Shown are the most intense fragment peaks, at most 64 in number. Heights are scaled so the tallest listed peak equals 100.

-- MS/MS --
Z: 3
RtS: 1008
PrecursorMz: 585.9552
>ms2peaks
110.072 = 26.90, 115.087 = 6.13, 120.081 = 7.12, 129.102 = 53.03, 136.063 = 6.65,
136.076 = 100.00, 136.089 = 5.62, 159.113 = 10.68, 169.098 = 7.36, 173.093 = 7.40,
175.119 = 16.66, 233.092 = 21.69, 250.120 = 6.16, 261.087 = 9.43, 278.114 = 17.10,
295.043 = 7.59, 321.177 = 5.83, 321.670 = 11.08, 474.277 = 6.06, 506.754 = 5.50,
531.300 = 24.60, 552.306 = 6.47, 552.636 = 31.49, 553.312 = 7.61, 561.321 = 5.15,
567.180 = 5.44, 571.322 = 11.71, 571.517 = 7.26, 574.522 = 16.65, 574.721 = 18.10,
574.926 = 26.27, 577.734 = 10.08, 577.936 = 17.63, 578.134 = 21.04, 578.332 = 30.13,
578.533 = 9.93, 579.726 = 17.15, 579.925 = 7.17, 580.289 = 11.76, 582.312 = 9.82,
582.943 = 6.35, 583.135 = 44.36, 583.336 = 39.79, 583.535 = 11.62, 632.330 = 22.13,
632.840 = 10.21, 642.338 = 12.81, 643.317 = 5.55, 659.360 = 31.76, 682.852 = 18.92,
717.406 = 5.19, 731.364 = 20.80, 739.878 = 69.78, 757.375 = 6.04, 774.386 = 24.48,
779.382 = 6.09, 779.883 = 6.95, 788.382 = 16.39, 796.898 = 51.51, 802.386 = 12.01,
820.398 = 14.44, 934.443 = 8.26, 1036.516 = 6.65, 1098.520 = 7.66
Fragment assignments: 136.076 is immonium Y | 173.093 is int. TA | 175.119 is y1 | 250.120 is a2 | 261.087 is b2-NH3 | 278.114 is b2 | 321.670 is y6-NH3++ | 474.277 is y4 | 531.300 is y5 | 632.330 is y11++ | 642.338 is y6-NH3 | 659.360 is y6 | 682.852 is y12++ | 731.364 is y13-NH3++ | 739.878 is y13++ | 774.386 is y7 | 788.382 is y14-NH3++ | 796.898 is y14++ | 1036.516 is y9
Likeliest peptide: YNNTARYVDQGGNKR, 99%
Formula: C73H114N26O25
Bonds covered: 10 of 14
Measured neutral mass: 1754.844 Da
Residues the ladder does not order: A5-R6, Y7-V8, G12-K14

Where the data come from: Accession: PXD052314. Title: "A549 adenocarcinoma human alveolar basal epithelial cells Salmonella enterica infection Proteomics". The study's record names Escherichia coli and Homo sapiens. Experimental condition: strain: A549; material: cells. No digest: the peptides were measured without adding a protease. Acquired on Orbitrap Exploris 480 with HCD.